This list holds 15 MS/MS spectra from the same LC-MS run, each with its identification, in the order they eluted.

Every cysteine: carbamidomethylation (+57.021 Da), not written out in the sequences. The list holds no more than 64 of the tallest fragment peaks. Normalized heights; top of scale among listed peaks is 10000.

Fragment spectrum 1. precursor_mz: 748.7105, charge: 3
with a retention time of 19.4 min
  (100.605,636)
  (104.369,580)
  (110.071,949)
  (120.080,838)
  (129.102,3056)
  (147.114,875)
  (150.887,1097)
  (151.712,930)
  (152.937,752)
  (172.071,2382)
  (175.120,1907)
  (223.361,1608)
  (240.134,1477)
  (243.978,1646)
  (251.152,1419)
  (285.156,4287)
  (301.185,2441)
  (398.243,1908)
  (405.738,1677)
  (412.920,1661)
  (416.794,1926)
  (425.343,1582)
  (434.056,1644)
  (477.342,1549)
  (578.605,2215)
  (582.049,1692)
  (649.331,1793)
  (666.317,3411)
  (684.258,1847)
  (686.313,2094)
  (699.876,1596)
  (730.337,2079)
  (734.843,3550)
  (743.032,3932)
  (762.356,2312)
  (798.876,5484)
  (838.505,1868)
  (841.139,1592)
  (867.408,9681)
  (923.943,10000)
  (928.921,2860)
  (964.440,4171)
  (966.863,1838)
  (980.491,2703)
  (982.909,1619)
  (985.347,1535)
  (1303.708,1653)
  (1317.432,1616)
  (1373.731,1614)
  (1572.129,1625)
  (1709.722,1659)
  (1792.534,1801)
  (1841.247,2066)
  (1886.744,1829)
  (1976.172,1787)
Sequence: GNLILHQHGHTGERPYVCR (90%)
Fragment ions: 923.94 y15++ | 867.41 y14++ | 798.88 y13++ | 285.16 b3+ | 743.03 prec-NH3+++ | 734.84 y12++ | 666.32 y11++ | 980.49 y16++ | 172.07 b2+ | 398.24 b4+ | 175.12 y1+ | 251.15 int(LH) | 110.07 imm. H

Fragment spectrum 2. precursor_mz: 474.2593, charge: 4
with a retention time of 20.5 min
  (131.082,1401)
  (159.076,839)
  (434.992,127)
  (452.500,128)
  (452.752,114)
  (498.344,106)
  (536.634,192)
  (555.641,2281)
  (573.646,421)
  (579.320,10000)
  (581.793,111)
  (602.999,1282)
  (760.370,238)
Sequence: SAAGGSGGRRPAHAYLLPR (90%)
Fragment ions: 579.32 y17+++ | 555.64 y16+++ | 131.08 a2+ | 603.00 y18+++ | 159.08 b2+ | 536.63 y15+++ | 452.50 y18++++ | 452.75 y18++++ isotope | 581.79 b13++ | 498.34 y4+

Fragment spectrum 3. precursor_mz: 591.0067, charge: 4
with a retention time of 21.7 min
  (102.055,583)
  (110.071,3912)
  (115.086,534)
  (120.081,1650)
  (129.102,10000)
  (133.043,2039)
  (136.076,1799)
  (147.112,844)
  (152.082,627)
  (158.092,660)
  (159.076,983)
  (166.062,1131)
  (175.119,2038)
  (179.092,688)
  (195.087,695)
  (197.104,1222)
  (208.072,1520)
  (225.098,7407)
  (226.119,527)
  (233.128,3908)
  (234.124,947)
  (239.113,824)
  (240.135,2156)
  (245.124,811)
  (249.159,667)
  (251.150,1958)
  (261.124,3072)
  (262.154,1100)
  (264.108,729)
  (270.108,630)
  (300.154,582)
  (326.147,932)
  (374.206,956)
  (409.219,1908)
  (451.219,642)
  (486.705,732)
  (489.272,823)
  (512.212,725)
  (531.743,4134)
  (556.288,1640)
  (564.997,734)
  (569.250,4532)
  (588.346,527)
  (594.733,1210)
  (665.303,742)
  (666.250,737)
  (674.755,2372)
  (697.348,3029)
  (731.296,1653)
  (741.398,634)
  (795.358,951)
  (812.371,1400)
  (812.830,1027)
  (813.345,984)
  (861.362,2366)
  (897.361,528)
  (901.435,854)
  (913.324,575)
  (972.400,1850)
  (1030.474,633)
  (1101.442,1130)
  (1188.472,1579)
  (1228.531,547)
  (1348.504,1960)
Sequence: SHTGEKPYLCSECDKCFSR (99%)
Fragment ions: 225.10 b2+ | 569.25 y4+ | 110.07 imm. H | 233.13 int(PY-CO) | 261.12 int(PY) | 697.35 y5+ | 674.76 y10++ | 861.36 y13++ | 133.04 imm. C(cam) | 175.12 y1+ | 1348.50 y10+ | 409.22 y3+ | 972.40 y7+ | 136.08 imm. Y | 731.30 y11++ | 120.08 imm. F | 1188.47 y9+ | 812.37 y6+ | 197.10 a2+ | 594.73 y9++ | 1101.44 y8+ | 262.15 y2+ | 812.83 y12++ | 159.08 int(TG) | 374.21 int(PYL) | 795.36 y6-NH3+ | 326.15 b3+ | 239.11 int(HT) | 245.12 y2-NH3+ | 666.25 y10-NH3++ | 486.71 y7++ | 512.21 b5+ | 158.09 y1-NH3+ | 102.06 imm. E

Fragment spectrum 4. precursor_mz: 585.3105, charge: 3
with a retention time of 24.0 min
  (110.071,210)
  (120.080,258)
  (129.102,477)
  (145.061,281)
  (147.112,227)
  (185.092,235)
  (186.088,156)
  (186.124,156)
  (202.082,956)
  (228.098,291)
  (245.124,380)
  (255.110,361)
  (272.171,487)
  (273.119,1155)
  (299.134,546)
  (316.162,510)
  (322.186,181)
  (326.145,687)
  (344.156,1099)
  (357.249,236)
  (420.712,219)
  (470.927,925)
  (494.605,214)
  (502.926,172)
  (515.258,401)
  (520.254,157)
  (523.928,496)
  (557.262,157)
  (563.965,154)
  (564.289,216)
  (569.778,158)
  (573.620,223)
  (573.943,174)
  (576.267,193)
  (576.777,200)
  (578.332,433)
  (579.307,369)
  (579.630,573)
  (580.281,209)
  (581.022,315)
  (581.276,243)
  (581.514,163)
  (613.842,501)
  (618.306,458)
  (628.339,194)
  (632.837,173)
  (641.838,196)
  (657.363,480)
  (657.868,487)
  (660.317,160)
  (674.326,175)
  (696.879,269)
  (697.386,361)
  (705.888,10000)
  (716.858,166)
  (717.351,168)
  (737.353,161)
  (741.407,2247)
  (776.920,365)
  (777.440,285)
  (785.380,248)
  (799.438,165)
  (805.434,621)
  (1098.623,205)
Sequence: SGGAAPSAGPSSSNRLPLK (99%)
Fragment ions: 705.89 y14++ | 741.41 y15++ | 273.12 b4+ | 344.16 b5+ | 202.08 b3+ | 326.15 b5-H2O+ | 805.43 y17++ | 579.63 prec-NH3+++ | 316.16 a5+ | 613.84 y12++ | 657.87 y13++ isotope | 657.36 y13++ | 129.10 y1-H2O+ | 578.33 y11++ | 245.12 a4+ | 579.31 prec-H2O+++ | 776.92 y16++ | 255.11 b4-H2O+ | 697.39 y14-H2O++ isotope | 145.06 b2+ | 696.88 y14-H2O++ | 357.25 y3+ | 185.09 int(PS) | 147.11 y1+ | 1098.62 y10+ | 186.09 int(GGA)

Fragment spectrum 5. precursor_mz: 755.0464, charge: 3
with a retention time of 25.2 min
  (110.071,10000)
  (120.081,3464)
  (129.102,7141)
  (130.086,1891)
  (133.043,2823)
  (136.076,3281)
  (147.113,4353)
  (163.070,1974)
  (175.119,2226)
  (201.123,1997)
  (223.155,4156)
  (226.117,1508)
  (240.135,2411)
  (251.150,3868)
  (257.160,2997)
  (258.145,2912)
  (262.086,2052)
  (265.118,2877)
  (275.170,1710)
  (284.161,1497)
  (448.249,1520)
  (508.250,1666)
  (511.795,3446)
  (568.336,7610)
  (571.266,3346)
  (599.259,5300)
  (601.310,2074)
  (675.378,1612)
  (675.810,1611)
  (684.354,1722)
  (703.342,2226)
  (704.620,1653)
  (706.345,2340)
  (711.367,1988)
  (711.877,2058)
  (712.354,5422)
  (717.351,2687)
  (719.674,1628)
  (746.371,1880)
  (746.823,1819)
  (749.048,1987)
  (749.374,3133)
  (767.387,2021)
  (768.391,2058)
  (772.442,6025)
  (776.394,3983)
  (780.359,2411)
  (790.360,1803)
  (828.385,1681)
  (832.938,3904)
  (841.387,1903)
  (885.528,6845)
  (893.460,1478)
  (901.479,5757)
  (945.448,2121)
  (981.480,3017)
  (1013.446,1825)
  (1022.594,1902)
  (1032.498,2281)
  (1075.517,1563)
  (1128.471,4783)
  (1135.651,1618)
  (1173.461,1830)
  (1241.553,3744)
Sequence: LSTCHIEGDDLHIQRNVQK (99%)
Fragment ions: 110.07 imm. H | 568.34 y9++ | 129.10 y1-H2O+ | 885.53 y7+ | 772.44 y6+ | 901.48 y15++ | 712.35 b6+ | 599.26 b5+ | 1128.47 b10+ | 147.11 y1+ | 223.16 int(HI-CO) | 776.39 y13++ | 832.94 y14++ | 251.15 int(HI) | 1241.55 b11+ | 511.80 y8++ | 571.27 a5+ | 749.37 prec-NH3+++ | 981.48 y16++ | 257.16 y2-H2O+ | 258.15 y2-NH3+ | 133.04 imm. C(cam) | 717.35 y18+++ | 945.45 b16++ | 711.88 y12++ | 262.09 int(TC) | 767.39 y13-H2O++ | 201.12 b2+ | 749.05 prec-H2O+++ | 841.39 b7+ | 1022.59 y8+ | 130.09 y1-NH3+ | 1013.45 b9+ | 684.35 a6+ | 275.17 y2+ | 1135.65 y9+ | 1075.52 y18++ | 284.16 b3-H2O+

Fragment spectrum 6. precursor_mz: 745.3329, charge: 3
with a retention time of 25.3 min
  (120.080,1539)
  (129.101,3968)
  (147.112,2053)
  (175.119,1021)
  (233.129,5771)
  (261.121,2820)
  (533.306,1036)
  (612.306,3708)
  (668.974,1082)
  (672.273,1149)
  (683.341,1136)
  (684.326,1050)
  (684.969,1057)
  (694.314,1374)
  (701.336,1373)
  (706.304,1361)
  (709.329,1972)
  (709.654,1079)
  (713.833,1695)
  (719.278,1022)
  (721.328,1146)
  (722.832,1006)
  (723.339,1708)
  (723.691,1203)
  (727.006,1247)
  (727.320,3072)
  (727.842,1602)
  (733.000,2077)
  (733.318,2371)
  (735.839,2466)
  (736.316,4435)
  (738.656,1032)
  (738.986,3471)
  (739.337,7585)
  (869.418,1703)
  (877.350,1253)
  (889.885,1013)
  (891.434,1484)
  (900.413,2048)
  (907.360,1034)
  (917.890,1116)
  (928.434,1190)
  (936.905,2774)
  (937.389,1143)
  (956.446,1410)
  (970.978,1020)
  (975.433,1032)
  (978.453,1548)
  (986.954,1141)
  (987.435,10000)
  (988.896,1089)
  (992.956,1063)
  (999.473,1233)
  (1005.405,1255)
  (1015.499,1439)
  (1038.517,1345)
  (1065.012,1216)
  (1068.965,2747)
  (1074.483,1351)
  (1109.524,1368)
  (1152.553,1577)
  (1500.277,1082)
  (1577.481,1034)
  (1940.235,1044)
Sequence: PYTCEECGKAFNQSSNLTK (90%)
Fragment ions: 987.44 y17++ | 739.34 prec-H2O+++ | 233.13 a2+ | 129.10 y1-H2O+ | 261.12 b2+ | 936.91 y16++ | 1068.97 y18++ | 147.11 y1+ | 120.08 imm. F | 1038.52 y9+ | 672.27 b11++ | 937.39 b16++

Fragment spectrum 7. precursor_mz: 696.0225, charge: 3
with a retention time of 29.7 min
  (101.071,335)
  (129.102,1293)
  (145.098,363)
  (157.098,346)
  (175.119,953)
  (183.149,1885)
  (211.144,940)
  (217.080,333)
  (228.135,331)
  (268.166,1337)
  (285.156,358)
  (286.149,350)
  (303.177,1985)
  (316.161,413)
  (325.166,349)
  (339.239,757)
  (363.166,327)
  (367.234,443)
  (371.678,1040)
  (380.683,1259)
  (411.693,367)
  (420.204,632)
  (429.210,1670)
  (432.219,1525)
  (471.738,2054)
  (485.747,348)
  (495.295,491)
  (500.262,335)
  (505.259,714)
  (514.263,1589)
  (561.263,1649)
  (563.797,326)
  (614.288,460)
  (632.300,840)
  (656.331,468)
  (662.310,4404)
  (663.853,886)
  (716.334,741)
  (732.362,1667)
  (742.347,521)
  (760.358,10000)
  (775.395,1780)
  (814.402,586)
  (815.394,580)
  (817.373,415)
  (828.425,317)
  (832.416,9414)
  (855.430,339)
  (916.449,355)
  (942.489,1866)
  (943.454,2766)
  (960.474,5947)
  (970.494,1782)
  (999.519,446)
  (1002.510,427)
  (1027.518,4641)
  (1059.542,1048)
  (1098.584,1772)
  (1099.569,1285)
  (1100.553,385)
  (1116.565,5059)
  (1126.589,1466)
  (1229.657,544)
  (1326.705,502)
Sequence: SERTGTQPLGVQGLTEEQR (99%)
Fragment ions: 760.36 b7+ | 832.42 y7+ | 960.47 y8+ | 1116.57 y10+ | 1027.52 b10+ | 662.31 y5+ | 943.45 y8-NH3+ | 471.74 y8-H2O++ | 303.18 y2+ | 183.15 int(PL-CO) | 970.49 b9+ | 775.40 y6+ | 1098.58 a11+ | 429.21 b8++ | 732.36 a7+ | 561.26 y4+ | 514.26 b10++ | 432.22 y3+ | 1126.59 b11+ | 268.17 int(PLG) | 129.10 int(GV-CO) | 380.68 b7++ | 1059.54 y9+ | 371.68 b7-H2O++ | 175.12 y1+ | 211.14 int(PL) | 663.85 y12++ | 632.30 b6+ | 505.26 b10-H2O++ | 420.20 b8-H2O++ | 814.40 y7-H2O+ | 815.39 y7-NH3+ | 1229.66 y11+ | 742.35 b7-H2O+ | 1326.71 y12+ | 495.30 int(PLGVQ) | 656.33 b13++ | 614.29 b6-H2O+ | 999.52 a10+ | 367.23 int(PLGV) | 285.16 int(GVQ) | 286.15 y2-NH3+ | 485.75 b9++ | 157.10 int(GV) | 101.07 imm. Q | 217.08 b2+ | 228.14 int(VQ) | 563.80 b11++

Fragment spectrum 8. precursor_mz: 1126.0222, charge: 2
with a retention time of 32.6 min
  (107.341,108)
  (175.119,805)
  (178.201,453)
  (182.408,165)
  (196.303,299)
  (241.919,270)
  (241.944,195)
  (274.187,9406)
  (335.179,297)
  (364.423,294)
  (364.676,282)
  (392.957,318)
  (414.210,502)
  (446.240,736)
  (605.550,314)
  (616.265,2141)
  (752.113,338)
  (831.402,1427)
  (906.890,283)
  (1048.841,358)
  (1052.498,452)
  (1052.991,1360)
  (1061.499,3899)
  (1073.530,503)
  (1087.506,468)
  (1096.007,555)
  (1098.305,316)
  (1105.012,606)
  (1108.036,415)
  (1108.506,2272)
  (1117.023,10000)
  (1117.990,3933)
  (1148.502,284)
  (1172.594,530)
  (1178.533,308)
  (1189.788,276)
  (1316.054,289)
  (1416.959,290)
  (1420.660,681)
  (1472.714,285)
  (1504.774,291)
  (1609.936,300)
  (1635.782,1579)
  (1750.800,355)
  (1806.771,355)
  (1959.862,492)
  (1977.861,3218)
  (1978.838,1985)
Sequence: EQRSDYYHVLEAANEGDVR (99%)
Fragment ions: 1117.02 prec-H2O++ | 274.19 y2+ | 1061.50 y18++ | 1977.86 b17+ | 616.27 b5+ | 1635.78 y14+ | 831.40 y8+ | 1052.99 y18-NH3++ | 175.12 y1+ | 446.24 y4+ | 1420.66 b11+ | 1172.59 y11+ | 1073.53 y10+ | 414.21 b3+ | 1959.86 b17-H2O+ | 1052.50 y18-H2O++ | 1750.80 y15+ | 1178.53 b9+ | 1472.71 y13+

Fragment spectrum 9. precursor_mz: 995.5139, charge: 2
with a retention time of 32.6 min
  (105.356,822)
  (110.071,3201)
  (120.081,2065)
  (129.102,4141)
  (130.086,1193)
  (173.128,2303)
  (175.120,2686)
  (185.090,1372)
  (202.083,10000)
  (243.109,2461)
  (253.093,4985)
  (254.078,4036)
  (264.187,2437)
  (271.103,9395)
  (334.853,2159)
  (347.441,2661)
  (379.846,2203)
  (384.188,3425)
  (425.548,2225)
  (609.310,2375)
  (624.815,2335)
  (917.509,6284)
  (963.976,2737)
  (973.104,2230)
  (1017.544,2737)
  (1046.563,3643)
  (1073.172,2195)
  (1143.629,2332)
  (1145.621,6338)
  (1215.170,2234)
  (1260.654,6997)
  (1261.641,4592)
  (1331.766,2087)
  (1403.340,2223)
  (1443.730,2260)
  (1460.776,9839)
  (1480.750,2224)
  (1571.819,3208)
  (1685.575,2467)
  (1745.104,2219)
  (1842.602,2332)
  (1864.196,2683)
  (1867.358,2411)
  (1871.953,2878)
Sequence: NSSLQSIDVESVQRNVSK (90%)
Fragment ions: 202.08 b2+ | 1460.78 y13+ | 271.10 b3-H2O+ | 1260.65 y11+ | 1145.62 y10+ | 917.51 y8+ | 129.10 y1-H2O+ | 1046.56 y9+ | 384.19 b4-H2O+ | 1571.82 y14-NH3+ | 1443.73 y13-NH3+ | 130.09 y1-NH3+

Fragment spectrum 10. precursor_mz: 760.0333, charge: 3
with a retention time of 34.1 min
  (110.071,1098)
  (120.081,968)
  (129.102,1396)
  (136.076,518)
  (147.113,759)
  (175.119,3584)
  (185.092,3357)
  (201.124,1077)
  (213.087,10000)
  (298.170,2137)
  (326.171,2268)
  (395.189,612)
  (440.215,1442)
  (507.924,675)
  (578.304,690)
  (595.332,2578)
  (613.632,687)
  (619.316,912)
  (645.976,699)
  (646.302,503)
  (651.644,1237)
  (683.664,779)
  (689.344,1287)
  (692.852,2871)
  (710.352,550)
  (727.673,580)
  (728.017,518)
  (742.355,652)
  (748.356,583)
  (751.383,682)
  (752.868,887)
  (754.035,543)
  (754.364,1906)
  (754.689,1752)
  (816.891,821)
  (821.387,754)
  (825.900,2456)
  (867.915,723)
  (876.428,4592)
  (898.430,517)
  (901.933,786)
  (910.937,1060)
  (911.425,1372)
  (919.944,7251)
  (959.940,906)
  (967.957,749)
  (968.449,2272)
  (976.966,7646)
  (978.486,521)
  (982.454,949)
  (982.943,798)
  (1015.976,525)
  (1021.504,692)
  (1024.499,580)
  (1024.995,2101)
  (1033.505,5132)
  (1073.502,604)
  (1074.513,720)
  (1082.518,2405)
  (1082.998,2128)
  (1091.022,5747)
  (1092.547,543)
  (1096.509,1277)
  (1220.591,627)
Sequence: PDLNSTEHFQASIQDYTRR (99%)
Fragment ions: 213.09 b2+ | 976.97 y16++ | 919.94 y15++ | 1091.02 y18++ | 1033.51 y17++ | 876.43 y14++ | 175.12 y1+ | 185.09 a2+ | 692.85 y11++ | 595.33 y4+ | 825.90 y13++ | 1082.52 y18-NH3++ | 968.45 y16-NH3++ | 326.17 b3+ | 298.17 y4++ | 1025.00 y17-NH3++ | 754.36 prec-NH3+++ | 440.22 b4+ | 911.43 y15-NH3++ | 689.34 y17+++ | 651.64 y16+++ | 110.07 imm. H | 201.12 int(SI) | 910.94 y15-H2O++ | 120.08 imm. F | 619.32 y10++ | 752.87 y12-NH3++ | 816.89 y13-H2O++ | 821.39 y6-NH3+ | 967.96 y16-H2O++ | 867.92 y14-NH3++ | 1021.50 y8-NH3+ | 578.30 y4-NH3+ | 1220.59 y10-NH3+ | 1024.50 y17-H2O++ | 710.35 y5+ | 754.04 prec-H2O+++ | 1092.55 y9-NH3+ | 136.08 imm. Y

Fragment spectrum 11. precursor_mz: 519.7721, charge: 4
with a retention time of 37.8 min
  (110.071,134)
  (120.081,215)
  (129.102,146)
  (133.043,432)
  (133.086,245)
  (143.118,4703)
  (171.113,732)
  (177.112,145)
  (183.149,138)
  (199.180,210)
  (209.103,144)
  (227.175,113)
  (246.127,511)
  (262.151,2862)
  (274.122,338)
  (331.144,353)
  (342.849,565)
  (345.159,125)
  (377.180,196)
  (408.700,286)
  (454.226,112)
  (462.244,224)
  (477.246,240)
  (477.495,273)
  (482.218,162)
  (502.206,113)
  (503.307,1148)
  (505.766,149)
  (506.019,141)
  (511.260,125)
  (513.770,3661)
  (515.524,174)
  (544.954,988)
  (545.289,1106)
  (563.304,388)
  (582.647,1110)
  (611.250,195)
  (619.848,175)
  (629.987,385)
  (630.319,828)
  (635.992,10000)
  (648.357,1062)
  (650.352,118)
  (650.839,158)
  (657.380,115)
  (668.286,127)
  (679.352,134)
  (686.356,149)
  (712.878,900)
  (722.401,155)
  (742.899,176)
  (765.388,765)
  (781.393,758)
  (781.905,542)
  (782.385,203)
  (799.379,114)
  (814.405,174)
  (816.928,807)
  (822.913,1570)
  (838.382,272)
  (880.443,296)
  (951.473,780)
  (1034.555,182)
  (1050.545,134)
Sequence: GICIAHEGLVPLPRADDSR (99%)
Fragment ions: 635.99 y17+++ | 143.12 a2+ | 513.77 y9++ | 262.15 y2+ | 582.65 y16+++ | 545.29 y15+++ isotope | 648.36 y12++ | 544.95 y15+++ | 712.88 y13++ | 816.93 y15++ | 951.47 b9+ | 171.11 b2+ | 342.85 y9+++ | 246.13 int(IC-CO) | 133.04 imm. C(cam) | 563.30 y10++ | 331.14 b3+ | 274.12 int(IC) | 408.70 y7++ | 477.50 y17++++ isotope | 838.38 b8+ | 477.25 y17++++ | 377.18 y3+ | 619.85 y11++ | 482.22 int(CIAH) | 209.10 int(AH) | 1050.55 b10+ | 110.07 imm. H | 345.16 int(CIA)

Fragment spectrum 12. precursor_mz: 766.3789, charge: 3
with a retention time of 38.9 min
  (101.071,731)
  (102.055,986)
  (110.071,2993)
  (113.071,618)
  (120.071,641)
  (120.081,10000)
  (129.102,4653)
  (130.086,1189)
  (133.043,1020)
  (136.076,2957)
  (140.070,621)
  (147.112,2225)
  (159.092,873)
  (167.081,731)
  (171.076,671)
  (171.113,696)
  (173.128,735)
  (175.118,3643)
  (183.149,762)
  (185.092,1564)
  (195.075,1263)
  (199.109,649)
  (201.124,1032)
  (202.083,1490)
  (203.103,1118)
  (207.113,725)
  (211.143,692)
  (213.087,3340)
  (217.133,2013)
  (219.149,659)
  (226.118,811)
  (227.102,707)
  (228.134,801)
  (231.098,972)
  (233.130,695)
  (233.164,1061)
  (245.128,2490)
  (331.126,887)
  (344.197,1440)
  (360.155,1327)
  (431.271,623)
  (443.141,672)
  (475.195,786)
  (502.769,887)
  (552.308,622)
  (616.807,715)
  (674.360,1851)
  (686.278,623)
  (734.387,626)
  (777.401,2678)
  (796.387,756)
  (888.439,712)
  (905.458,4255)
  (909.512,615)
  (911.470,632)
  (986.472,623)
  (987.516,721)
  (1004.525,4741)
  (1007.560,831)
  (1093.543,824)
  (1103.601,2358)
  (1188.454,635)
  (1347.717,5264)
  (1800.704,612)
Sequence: ETFISNEEPFVVQSCVQKR (90%)
Fragment ions: 120.08 imm. F | 1347.72 y11+ | 1004.53 y8+ | 905.46 y7+ | 175.12 y1+ | 213.09 b2-H2O+ | 777.40 y6+ | 245.13 int(PF) | 1103.60 y9+ | 217.13 int(PF-CO) | 674.36 y11++ | 202.08 int(SN) | 344.20 int(PFV) | 360.16 b3-H2O+ | 203.10 a2+ | 201.12 int(IS) | 133.04 imm. C(cam) | 102.06 a1+ | 231.10 b2+ | 331.13 int(SNE) | 502.77 y8++ | 228.13 int(VQ) | 475.20 int(VQSC) | 173.13 int(IS-CO) | 101.07 imm. Q | 888.44 y7-NH3+ | 227.10 int(EP) | 199.11 int(EP-CO) | 431.27 y3+ | 552.31 y9++

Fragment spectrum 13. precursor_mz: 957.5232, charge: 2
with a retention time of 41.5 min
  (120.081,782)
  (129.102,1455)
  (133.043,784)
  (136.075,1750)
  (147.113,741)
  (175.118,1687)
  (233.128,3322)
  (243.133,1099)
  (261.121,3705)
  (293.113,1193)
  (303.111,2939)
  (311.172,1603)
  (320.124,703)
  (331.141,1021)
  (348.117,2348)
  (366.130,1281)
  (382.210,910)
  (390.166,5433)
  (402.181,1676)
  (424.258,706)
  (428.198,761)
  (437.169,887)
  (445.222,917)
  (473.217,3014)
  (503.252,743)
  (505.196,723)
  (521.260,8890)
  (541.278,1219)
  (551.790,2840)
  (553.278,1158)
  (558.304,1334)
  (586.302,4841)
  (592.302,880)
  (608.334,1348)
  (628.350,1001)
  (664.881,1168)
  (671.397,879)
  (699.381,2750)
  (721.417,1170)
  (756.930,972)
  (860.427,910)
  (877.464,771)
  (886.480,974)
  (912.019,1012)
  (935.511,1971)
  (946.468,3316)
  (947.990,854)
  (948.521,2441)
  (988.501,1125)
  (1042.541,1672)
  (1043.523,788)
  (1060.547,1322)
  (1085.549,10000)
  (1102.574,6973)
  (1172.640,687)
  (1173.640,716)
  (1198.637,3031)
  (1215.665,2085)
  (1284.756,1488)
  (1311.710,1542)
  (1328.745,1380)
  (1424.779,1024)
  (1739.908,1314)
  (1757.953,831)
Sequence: AACVALLLPGAPARGYTGR (99%)
Fragment ions: 1085.55 y11-NH3+ | 1102.57 y11+ | 586.30 b6+ | 1198.64 y12-NH3+ | 473.22 b5+ | 303.11 b3+ | 551.79 y11++ | 699.38 b7+ | 948.52 prec-H2O++ | 1215.67 y12+ | 136.08 imm. Y | 175.12 y1+ | 402.18 b4+ | 1311.71 y13-NH3+ | 1328.75 y13+ | 608.33 y12++ | 558.30 a6+ | 1739.91 b18+ | 721.42 y14++ | 664.88 y13++ | 553.28 y5+ | 988.50 y10-NH3+ | 331.14 int(ACV) | 886.48 y17++ | 756.93 y15++ | 445.22 a5+ | 860.43 y8-NH3+ | 133.04 imm. C(cam) | 877.46 y8+

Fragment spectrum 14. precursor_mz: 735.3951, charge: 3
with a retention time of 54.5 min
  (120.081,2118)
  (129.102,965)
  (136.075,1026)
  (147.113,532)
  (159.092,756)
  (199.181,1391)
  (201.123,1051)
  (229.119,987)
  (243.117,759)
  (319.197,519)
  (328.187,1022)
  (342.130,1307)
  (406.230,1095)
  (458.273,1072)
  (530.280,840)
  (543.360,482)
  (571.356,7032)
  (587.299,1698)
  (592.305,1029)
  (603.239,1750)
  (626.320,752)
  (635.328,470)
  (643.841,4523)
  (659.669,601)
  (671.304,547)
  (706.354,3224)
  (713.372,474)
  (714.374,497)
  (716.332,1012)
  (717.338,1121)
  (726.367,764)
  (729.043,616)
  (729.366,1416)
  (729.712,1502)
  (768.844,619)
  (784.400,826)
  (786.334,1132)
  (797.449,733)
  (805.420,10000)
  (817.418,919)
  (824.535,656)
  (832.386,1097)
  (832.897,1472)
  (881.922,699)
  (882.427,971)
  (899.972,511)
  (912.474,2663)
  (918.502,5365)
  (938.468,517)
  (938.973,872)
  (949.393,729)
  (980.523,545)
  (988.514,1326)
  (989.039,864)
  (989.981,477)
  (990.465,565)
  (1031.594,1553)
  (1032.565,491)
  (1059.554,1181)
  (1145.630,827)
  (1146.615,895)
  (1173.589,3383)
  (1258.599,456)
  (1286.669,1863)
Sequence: RSTLLPEDFNLIVNWSTAK (99%)
Fragment ions: 805.42 y7+ | 571.36 b5+ | 918.50 y8+ | 643.84 b11++ | 1173.59 b10+ | 706.35 y6+ | 912.47 b8+ | 120.08 imm. F | 1286.67 b11+ | 603.24 int(PEDFN) | 587.30 b10++ | 1031.59 y9+ | 729.71 prec-NH3+++ | 342.13 int(PED) | 1059.55 b9+ | 406.23 y4+ | 458.27 b4+ | 201.12 y2-NH3+ | 592.31 y5+ | 129.10 y1-H2O+ | 817.42 y14++ | 530.28 b9++ | 1145.63 y10+ | 159.09 imm. W | 797.45 b7+ | 147.11 y1+ | 319.20 y3+ | 899.97 b15++ | 543.36 a5+ | 635.33 b11-NH3++

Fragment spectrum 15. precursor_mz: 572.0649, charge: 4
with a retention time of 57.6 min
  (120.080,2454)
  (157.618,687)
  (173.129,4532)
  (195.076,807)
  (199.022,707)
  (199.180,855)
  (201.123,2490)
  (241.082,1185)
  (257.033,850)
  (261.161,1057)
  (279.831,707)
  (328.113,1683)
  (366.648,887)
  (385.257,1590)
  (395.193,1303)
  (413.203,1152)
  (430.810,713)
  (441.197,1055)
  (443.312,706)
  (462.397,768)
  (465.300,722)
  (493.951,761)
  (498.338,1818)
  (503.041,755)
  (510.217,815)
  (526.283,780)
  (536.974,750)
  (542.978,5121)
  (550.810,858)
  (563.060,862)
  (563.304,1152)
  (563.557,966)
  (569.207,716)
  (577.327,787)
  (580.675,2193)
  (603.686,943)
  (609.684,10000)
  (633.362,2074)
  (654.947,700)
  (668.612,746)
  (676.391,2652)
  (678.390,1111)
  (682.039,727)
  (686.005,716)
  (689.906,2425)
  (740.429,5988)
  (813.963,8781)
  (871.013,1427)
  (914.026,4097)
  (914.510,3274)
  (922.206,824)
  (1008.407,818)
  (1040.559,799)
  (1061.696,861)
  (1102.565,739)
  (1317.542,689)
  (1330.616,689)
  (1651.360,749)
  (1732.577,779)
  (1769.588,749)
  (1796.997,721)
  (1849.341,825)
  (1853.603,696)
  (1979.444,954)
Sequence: EESLSLFTILHDRILEIEK (90%)
Fragment ions: 609.68 y15+++ | 813.96 y13++ | 740.43 y12++ | 542.98 y13+++ | 173.13 int(SL-CO) | 914.03 y15++ | 676.39 y17+++ | 201.12 int(SL) | 120.08 imm. F | 689.91 y11++ | 580.68 y14+++ | 633.36 y10++ | 328.11 b3-H2O+ | 241.08 b2-H2O+ | 261.16 int(LF) | 441.20 b4-H2O+ | 493.95 y12+++

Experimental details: Sample conditions: run type: standard. Peptides were fragmented with HCD. These are synthetic peptides, not a digest.